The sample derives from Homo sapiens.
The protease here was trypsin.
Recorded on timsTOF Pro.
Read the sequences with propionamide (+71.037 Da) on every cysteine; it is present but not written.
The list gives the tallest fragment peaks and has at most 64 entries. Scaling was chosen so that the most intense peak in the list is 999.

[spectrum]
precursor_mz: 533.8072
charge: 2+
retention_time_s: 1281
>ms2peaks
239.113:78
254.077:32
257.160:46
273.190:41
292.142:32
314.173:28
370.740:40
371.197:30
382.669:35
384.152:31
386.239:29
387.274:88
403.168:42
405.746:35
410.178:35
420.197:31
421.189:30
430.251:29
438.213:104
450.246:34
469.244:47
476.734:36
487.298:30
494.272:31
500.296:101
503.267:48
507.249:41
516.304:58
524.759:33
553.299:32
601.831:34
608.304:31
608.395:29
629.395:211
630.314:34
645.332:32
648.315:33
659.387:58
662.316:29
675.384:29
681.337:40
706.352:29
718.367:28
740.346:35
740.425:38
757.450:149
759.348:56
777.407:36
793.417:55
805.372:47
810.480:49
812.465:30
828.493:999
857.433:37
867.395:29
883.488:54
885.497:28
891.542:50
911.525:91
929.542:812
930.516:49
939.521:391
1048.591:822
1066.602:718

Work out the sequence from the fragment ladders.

The precursor has m/z 533.8072 and charge 2+, which gives a neutral mass of 1065.600 Da.

Beginning at water plus a proton (19.018), read the y ions from the C-terminus:
y(n) 387.274: +368.256 = an unassigned stretch
y(n) 516.304: +129.030 = E
y(n) 629.395: +113.091 = L/I
y(n) 757.450: +128.055 = Q
y(n) 828.493: +71.043 = A
y(n) 929.542: +101.049 = T
Subtracting the last y ion from MH+: 137.07 = H

Stepping through the b ions from the N-terminus, beginning from a proton (1.007):
b2 239.113: +238.106 = tentatively H + T, order unknown
b4 438.213: +199.100 = tentatively A + Q, order unknown
b(n) 793.417: +355.204 = an unassigned stretch
MH+ - H2O - last b ion: 255.18 = tentatively R + V, order unknown

Between the cleavages of b 793.417 and y 387.274, by the precursor mass: 113.08 = L/I

Partial sequence: HTAQLEL<gap 255.18>. Leu and Ile weigh the same, so both are written L.

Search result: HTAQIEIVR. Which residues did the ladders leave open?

Gap 255.18 -> VR (255.170)
Whole peptide: calculated 1065.593 Da, measured 1065.600.

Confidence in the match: 99%
Marked peaks:
239.113	b2
257.160	y2-NH3
292.142	b3-H2O
387.274	y3
405.746	y7-H2O++
420.197	b4-H2O
421.189	b4-NH3
438.213	b4
516.304	y4
629.395	y5
662.316	b6-H2O
740.425	y6-NH3
757.450	y6
793.417	b7
810.480	y7-H2O
828.493	y7
911.525	y8-H2O
929.542	y8
1066.602	precursor